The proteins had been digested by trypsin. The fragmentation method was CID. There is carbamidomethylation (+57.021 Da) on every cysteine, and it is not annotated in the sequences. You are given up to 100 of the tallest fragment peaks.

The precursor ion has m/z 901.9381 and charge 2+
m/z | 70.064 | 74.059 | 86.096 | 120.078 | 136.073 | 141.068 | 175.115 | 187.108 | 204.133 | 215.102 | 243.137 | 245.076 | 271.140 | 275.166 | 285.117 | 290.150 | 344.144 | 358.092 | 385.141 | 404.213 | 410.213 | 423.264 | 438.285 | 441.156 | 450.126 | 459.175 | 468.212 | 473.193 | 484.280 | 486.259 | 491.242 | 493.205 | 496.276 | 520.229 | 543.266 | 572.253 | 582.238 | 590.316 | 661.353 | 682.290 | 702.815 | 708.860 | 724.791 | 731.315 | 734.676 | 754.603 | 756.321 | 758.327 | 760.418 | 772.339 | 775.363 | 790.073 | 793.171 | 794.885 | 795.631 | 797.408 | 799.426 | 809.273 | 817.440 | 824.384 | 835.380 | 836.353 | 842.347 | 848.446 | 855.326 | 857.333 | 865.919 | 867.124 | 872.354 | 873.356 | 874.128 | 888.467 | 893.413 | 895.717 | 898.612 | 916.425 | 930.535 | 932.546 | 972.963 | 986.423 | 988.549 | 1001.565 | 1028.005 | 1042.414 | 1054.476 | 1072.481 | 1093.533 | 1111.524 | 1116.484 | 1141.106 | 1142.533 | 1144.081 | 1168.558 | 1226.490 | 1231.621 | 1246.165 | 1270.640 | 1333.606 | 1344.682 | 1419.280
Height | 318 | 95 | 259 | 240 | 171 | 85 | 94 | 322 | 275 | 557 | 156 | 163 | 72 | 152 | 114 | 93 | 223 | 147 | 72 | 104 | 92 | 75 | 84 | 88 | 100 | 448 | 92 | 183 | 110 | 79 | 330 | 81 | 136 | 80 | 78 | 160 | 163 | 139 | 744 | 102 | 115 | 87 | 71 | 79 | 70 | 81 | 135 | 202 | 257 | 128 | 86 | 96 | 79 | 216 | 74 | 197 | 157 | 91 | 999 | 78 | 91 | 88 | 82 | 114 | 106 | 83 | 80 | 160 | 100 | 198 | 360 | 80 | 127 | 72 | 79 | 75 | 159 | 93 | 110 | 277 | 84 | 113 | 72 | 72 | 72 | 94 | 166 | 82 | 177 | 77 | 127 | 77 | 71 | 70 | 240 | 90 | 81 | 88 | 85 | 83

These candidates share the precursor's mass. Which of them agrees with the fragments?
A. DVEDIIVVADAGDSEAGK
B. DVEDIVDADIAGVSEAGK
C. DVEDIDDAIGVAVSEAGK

C, which is DVEDIDDAIGVAVSEAGK. Tally of matched b and y ions: 11 for A, 12 for B and 20 for C.

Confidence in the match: firm, 99%
Annotated peaks: y2 +GK 204.133 | y3 +A 275.166 | y4 +E 404.213 | y5 +S 491.242 | y6 +V 590.316 | y7 +A 661.353 | y8 +V 760.418 | y9 +G 817.440 | y10 +I 930.535 | y11 +A 1001.565 | y13 +DD 1231.621 | y14 +I 1344.682 | y16^2+ +ED 794.885 | b2 +DV 215.102 | b3 +E 344.144 | b4 +D 459.175 | b5 +I 572.253 | b8 +DDA 873.356 | b9 +I 986.423 | b11 +GV 1142.533 | y9-18 799.426 | b4-18 441.156 | b8-18 855.326 | a2 187.108 | precursor-17^2+ 893.413 | internal ED 245.076 | Imm-L/I 86.096